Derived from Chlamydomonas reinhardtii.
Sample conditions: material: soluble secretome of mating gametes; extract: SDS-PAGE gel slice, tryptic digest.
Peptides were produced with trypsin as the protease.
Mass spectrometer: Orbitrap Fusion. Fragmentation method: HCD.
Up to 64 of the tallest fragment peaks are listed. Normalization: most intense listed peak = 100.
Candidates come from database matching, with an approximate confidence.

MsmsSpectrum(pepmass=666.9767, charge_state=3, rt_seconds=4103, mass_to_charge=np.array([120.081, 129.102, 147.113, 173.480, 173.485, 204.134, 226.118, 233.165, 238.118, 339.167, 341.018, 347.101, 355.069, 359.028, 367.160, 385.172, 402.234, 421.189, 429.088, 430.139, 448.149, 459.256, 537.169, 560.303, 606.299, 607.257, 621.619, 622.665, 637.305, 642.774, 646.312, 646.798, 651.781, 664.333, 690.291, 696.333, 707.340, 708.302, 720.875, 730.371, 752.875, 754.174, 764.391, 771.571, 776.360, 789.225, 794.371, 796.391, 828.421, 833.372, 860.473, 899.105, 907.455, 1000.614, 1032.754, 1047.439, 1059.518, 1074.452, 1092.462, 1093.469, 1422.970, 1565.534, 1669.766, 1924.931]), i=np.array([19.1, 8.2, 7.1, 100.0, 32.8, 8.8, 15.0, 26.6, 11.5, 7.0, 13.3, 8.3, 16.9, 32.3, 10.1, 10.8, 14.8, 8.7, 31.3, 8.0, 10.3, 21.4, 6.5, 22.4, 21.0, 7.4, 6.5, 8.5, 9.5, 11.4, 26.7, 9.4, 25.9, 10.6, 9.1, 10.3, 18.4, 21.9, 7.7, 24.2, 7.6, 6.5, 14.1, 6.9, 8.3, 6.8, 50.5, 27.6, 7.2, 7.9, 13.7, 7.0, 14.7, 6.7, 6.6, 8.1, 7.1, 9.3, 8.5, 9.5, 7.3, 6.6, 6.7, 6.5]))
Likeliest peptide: FLC[Carbamidomethyl]DATPGTEISM[Oxidation]TGPTGK - confident
Modified residues: carbamidomethylation on C3 and oxidation on M13 | Molecular formula: C84H135N21O31S2 | Residues the ladder does not order: F1-C3, D4-A5, P7-E10, P16-T17
Peak assignments:
  120.081 Imm-F
  129.102 y1-H2O
  147.113 y1
  204.134 y2
  233.165 a2
  347.101 internal C[Carbamidomethyl]DA
  385.172 internal DATP
  402.234 y4
  421.189 b3
  448.149 internal C[Carbamidomethyl]DAT
  459.256 y5
  560.303 y6
  607.257 b5
  637.305 y13-H2O^2+
  646.312 y13^2+
  690.291 b6-H2O
  707.340 y7
  708.302 b6
  730.371 y8-CH4SO
  776.360 y8-H2O
  794.371 y8
  907.455 y9
  1074.452 b10-H2O
  1092.462 b10
  1093.469 b10 isotope